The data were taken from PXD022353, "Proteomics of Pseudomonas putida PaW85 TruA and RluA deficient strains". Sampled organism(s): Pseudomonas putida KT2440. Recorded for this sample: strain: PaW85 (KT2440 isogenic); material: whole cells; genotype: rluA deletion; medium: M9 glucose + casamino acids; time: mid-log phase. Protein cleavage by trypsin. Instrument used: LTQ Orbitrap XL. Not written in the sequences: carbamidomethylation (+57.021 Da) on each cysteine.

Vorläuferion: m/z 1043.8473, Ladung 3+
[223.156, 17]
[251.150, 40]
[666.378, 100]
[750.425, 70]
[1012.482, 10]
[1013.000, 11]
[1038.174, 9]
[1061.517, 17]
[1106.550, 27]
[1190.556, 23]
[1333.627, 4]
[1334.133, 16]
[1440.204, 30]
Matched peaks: 223.156 is a2 | 251.150 is b2 | 750.425 is y6 | 1012.482 is b18^2 | 1038.174 is precursor-NH3^3 | 1106.550 is y10 | 1190.556 is b22^2 | 1333.627 is y24^2 | 1440.204 is y26^2
Peptide candidates:
  HLNVFEGEQVNRGEVISDGPSDPHDILR: tentative, 60%
Observed mass: 3128.520 Da